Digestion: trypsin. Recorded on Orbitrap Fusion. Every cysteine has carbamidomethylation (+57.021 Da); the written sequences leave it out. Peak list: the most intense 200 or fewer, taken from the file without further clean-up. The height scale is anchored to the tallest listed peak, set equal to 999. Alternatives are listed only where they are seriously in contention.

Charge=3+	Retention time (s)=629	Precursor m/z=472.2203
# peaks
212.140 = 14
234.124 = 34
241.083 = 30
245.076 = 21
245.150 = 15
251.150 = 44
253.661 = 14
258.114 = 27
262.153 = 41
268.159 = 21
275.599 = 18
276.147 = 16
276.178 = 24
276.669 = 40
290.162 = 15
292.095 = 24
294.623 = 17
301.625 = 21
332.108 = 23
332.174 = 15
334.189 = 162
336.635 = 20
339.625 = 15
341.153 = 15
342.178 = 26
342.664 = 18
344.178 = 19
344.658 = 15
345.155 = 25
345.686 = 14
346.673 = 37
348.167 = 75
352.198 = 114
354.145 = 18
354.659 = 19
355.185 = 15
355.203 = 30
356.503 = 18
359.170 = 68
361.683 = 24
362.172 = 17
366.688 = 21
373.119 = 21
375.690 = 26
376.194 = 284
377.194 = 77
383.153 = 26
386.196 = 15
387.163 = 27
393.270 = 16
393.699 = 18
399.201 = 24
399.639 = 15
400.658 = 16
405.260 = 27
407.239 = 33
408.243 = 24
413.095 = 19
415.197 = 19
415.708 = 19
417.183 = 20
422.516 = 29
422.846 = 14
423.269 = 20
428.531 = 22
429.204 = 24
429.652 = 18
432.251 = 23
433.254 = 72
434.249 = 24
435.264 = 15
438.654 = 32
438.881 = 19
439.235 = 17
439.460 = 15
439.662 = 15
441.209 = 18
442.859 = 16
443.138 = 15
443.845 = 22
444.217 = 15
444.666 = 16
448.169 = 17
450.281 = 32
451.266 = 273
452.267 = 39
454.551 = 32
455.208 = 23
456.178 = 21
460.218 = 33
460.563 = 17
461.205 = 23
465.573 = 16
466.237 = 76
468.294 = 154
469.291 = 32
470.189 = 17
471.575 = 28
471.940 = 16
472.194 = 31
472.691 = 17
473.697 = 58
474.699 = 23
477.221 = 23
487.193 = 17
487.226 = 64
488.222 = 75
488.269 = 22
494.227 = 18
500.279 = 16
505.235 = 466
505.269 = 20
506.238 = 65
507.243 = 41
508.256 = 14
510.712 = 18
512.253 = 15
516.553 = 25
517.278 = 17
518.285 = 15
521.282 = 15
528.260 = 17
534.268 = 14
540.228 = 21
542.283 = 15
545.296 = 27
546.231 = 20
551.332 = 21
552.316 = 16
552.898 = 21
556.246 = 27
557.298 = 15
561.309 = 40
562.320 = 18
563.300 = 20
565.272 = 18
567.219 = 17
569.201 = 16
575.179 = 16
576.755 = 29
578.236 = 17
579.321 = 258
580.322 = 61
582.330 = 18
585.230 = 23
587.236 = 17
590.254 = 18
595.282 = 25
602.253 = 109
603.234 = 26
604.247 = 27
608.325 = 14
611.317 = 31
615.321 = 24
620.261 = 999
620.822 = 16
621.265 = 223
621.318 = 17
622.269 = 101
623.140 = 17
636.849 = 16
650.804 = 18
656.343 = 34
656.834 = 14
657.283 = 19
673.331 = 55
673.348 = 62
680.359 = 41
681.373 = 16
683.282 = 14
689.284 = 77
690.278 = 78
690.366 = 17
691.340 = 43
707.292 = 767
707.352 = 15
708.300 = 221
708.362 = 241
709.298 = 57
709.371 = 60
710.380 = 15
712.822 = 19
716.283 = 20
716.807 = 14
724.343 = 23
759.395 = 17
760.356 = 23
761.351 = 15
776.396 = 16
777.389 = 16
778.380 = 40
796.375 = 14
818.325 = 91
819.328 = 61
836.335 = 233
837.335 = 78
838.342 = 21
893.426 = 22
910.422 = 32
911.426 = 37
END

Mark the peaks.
{"262.153": "y2+", "376.194": "y3+", "505.235": "y4+", "620.261": "y5+", "707.292": "y6+", "354.145": "y6++", "836.335": "y7+", "251.150": "b2+", "352.198": "b3+", "451.266": "b4+", "579.321": "b5+", "290.162": "b5++", "708.362": "b6+", "910.422": "b8+", "359.170": "y3-NH3+", "487.226": "y4-H2O+", "602.253": "y5-H2O+", "603.234": "y5-NH3+", "301.625": "y5-H2O++", "689.284": "y6-H2O+", "818.325": "y7-H2O+", "334.189": "b3-H2O+", "433.254": "b4-H2O+", "561.309": "b5-H2O+", "691.340": "b6-NH3+", "345.686": "b6-H2O++", "777.389": "b7-H2O+", "778.380": "b7-NH3+", "423.269": "a4+", "551.332": "a5+", "245.076": "internal-DE", "332.108": "internal-ESD", "466.237": "internal-HTVQ", "377.194": "y3+ 13C", "452.267": "b4+ 13C", "506.238": "y4+ 13C", "507.243": "y4+ 13C2", "580.322": "b5+ 13C", "621.265": "y5+ 13C", "622.269": "y5+ 13C2", "708.300": "y6+ 13C", "709.298": "y6+ 13C2", "709.371": "b6+ 13C", "710.380": "b6+ 13C2", "819.328": "y7-H2O+ 13C", "837.335": "y7+ 13C", "838.342": "y7+ 13C2", "911.426": "b8+ 13C"}

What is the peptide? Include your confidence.
IHTVQESDENSR, 99%